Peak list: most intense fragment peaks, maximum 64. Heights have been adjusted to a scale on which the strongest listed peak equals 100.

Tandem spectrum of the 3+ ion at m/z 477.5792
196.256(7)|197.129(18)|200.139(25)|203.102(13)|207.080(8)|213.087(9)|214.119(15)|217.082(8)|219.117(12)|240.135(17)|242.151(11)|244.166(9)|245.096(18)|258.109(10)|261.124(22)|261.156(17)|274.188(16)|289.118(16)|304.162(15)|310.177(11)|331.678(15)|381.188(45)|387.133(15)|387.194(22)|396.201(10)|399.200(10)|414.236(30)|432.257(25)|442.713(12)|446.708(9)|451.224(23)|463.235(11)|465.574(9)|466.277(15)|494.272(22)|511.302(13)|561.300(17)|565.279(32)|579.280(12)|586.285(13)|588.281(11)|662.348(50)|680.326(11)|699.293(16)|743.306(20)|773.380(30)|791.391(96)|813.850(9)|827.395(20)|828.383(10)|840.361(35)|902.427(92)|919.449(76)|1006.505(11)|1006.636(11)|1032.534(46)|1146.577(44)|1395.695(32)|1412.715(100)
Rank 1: QGVNLQETEKER (confident)
Modified residues: none
Monoisotopic mass: 1429.7161 Da
Share of listed intensity explained: 52%
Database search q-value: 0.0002
Stretches of unproven order: Q1-V3, E11-R12
What each peak is: 214.119: VN internal | 242.151: LQ internal | 258.109: QE internal | 304.162: y2 | 331.678: y5^2 | 381.188: b4-H2O | 387.194: y6-H2O^2 | 396.201: y6^2 | 399.200: b4 | 432.257: y3 | 451.224: y7-H2O^2 | 494.272: b5-H2O | 561.300: y4 | 565.279: y9-NH3^2 | 662.348: y5 | 773.380: y6-H2O | 791.391: y6 | 902.427: y7-NH3 | 919.449: y7 | 1032.534: y8 | 1146.577: y9

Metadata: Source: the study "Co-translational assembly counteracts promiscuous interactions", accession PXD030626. The sample derives from Saccharomyces cerevisiae. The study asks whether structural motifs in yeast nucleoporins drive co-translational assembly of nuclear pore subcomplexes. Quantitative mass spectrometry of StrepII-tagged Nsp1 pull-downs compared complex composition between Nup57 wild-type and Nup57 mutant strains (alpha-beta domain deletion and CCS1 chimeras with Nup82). The sample: material: affinity pull-down eluate. Proteins were cut into peptides with trypsin. Recorded on Orbitrap Fusion Lumos. Note that fragments of known charge are reported as if singly charged.